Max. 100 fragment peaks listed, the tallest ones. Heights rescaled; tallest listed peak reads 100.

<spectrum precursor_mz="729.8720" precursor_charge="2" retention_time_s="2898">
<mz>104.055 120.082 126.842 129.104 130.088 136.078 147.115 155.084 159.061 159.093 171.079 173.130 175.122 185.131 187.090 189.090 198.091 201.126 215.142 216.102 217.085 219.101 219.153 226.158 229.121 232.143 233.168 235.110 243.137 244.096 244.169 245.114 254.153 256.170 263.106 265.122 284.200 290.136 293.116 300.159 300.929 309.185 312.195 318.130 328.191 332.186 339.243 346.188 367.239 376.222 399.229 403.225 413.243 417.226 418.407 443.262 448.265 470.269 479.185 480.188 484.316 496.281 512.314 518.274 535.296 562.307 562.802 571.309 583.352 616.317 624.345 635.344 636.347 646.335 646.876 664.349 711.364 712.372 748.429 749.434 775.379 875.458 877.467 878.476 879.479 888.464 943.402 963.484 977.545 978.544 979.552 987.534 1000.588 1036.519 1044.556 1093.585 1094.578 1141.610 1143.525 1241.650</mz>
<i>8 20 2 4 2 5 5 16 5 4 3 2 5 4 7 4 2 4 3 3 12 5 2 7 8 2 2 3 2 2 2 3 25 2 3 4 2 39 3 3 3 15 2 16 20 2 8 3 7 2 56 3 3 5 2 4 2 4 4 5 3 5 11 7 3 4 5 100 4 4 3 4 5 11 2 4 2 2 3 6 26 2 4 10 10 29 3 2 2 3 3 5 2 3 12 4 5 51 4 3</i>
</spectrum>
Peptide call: MWPGVIEQTANGR
Probability correct: 99%
Could also be: -
Calculated monoisotopic mass: 1457.7085 Da; Explained intensity: 58%; Backbone bonds with an ion: 12 of 12; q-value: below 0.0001; Neutral mass: 1457.729 Da
Fragment matches: 104.055 (M immonium), 155.084 (internal PG), 159.093 (W immonium), 175.122 (y(1)), 215.142 (internal IE-CO), 232.143 (y(2)), 243.137 (internal IE), 254.153 (internal PGV), 290.136 (a(2)), 318.130 (b(2)), 346.188 (y(3)), 367.239 (internal PGVI), 399.229 (internal GVIE), 417.226 (y(4)), 470.269 (internal VIEQ), 496.281 (internal PGVIE), 518.274 (y(5)), 562.307 (y(11)-H2O(2+)), 571.309 (y(11)(2+)), 624.345 (internal PGVIEQ), 646.335 (y(6)), 664.349 (y(12)(2+)), 775.379 (y(7)), 888.464 (y(8)), 987.534 (y(9)), 1044.556 (y(10)), 1141.610 (y(11))

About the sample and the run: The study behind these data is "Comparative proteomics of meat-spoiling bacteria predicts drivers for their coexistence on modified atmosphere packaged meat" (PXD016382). Proteolytic enzyme: trypsin. Instrument and fragmentation method: Q Exactive HF-X, HCD.